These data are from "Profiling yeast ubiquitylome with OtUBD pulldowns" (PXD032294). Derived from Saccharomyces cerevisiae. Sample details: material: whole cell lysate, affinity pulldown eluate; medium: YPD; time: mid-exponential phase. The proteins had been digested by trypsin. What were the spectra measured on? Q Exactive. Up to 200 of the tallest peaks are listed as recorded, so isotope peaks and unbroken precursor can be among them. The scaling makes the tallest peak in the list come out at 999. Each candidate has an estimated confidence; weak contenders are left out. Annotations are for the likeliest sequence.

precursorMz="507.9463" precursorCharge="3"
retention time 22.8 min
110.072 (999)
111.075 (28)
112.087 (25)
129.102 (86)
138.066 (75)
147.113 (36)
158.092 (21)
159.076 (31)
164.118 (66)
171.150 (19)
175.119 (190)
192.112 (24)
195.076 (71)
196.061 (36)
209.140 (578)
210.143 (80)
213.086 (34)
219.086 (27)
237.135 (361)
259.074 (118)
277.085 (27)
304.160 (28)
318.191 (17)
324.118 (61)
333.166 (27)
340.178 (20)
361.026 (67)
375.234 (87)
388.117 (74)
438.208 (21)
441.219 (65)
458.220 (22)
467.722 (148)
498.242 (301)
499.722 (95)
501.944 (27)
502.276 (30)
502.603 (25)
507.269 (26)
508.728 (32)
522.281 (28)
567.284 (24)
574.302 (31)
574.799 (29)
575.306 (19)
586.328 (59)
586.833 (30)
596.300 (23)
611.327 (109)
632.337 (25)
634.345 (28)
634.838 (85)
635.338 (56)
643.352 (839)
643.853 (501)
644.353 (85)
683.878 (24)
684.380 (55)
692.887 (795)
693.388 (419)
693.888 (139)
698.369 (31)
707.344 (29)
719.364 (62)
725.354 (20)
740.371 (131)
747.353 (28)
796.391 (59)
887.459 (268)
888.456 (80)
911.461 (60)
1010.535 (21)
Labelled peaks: immonium H at 110.07; y12++ at 643.35; y13++ at 692.89; a2+ at 209.14; y12++ isotope at 643.85; y13++ isotope at 693.39; b2+ at 237.14; y9+ at 887.46; y1+ at 175.12; y13++ 2nd isotope at 693.89; y3+ at 375.23; y12++ 2nd isotope at 644.35; y12-NH3++ at 634.84; a2+ isotope at 210.14; y9+ isotope at 888.46; y7+ at 719.36; y11++ at 586.33; y12-NH3++ isotope at 635.34; y13-NH3++ at 684.38; int(AS) at 159.08; b11++ at 574.30; precursor-NH3+++ at 502.28; y11++ isotope at 586.83; b11++ isotope at 574.80; immonium H isotope at 111.08; y12-H2O++ at 634.35; y10++ at 522.28; precursor-H2O+++ at 501.94; b3-H2O+ at 333.17; immonium R-NH3 at 112.09; y6+ at 632.34; y13-H2O++ at 683.88; y1-NH3+ at 158.09; b11++ 2nd isotope at 575.31; b5++ at 318.19
Potential peptides: {"HVNKRPASGAEISR": "confident"}
Mods: none
Chemical formula: C63H108N24O20
Precursor mass error: -0.1 ppm
Matched intensity: 74%
Cleavages seen: 9 of 13
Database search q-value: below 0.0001
Protein match: Fimbrin (SAC6, P32599)
Residues: 459-472
Protein's organism: Saccharomyces cerevisiae
Precursor neutral mass: 1520.817 Da
Likely interfering peptide: EM(ox)ELGHER (2+, m/z 508.73): b2+ at 277.09; y2+ at 304.16; y3+ at 441.22; y4+ at 498.24; y5+ at 611.33; y6+ at 740.37